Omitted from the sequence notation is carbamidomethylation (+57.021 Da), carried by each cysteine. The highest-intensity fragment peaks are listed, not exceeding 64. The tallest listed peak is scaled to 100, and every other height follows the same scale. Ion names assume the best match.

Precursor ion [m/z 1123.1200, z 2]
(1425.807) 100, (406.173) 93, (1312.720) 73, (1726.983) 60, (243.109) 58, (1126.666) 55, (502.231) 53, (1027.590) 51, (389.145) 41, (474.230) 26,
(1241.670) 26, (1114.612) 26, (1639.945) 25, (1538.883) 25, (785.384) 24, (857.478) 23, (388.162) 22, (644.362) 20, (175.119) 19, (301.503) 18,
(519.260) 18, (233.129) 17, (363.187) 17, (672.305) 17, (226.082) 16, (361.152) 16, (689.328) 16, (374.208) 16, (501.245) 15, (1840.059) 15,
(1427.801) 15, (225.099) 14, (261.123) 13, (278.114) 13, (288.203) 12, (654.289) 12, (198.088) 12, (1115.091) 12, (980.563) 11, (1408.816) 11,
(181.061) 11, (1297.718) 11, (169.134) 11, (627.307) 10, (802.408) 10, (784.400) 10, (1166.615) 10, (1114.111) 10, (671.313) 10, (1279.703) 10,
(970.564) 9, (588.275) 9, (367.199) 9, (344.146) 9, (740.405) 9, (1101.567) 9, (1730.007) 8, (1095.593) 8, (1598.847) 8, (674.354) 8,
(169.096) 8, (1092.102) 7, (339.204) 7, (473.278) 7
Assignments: y3 +TDK at 363.187; y6 +PAI at 644.362; y8 +GR at 857.478; y9 +L at 970.564; y10 +G at 1027.590; y11 +V at 1126.666; y12 +D at 1241.670; y13 +A at 1312.720; y14 +L at 1425.807; y15 +I at 1538.883; y16 +T at 1639.945; y17 +S at 1726.983; y18 +I at 1840.059; b2 +QN at 243.109; b3 +Y at 406.173; b4 +I at 519.260; b2-18 at 225.099; b2-17 at 226.082; b3-18 at 388.162; b3-17 at 389.145; b4-18 at 501.245; b4-17 at 502.231; b5-18 at 588.275; b6-18 at 689.328; b7-18 at 802.408; b10-18 at 1101.567; precursor-18^2+ at 1114.111; precursor-17^2+ at 1114.612; internal-PA at 169.096; internal-NY at 278.114
Peptide call: QNYISTILADVGLGRPAITDK, probability 0.99
Modifications: none | Elemental formula: C99H165N27O32 | Calculated mass: 2244.2114 Da | Error: +6.3 ppm | From protein: Iron-siderophore ABC transporter substrate-binding protein (OGH68_16215, A0ABY6I7G3) | Position in protein: 219-239 | Precursor neutral mass: 2244.225 Da | Stretches of unproven order: Q1-N2, G14-R15, P16-I18, T19-K21

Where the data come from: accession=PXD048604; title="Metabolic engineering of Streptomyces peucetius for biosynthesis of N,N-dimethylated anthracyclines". The sample is from Streptomyces peucetius subsp. caesius. Digestion was done with trypsin. Note that the data were acquired on Q Exactive HF with HCD fragmentation.